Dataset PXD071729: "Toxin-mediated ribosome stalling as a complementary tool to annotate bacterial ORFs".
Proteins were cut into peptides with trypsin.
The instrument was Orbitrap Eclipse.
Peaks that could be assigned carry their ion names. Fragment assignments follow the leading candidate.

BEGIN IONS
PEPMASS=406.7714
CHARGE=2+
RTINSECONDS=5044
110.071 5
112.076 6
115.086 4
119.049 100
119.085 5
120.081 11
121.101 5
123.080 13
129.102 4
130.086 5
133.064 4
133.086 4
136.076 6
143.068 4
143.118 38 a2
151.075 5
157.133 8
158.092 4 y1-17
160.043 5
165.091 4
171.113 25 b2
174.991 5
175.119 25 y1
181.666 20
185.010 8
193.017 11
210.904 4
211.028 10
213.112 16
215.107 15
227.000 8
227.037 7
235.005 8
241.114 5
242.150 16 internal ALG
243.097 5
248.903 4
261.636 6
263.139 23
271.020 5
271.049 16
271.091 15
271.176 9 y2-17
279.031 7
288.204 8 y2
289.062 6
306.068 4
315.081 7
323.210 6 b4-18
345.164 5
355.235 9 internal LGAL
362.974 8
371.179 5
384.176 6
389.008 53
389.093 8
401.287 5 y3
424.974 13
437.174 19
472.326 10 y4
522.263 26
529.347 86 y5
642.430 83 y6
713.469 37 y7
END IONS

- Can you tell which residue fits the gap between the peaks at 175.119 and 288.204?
  The difference is 113.085, which corresponds to leucine or isoleucine (L/I), residue mass 113.084.

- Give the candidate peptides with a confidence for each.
  VALGALLR (confidence 99%)

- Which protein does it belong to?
  Putative cytochrome P450 123 (cyp123, P9WPP5), residues 362 to 369.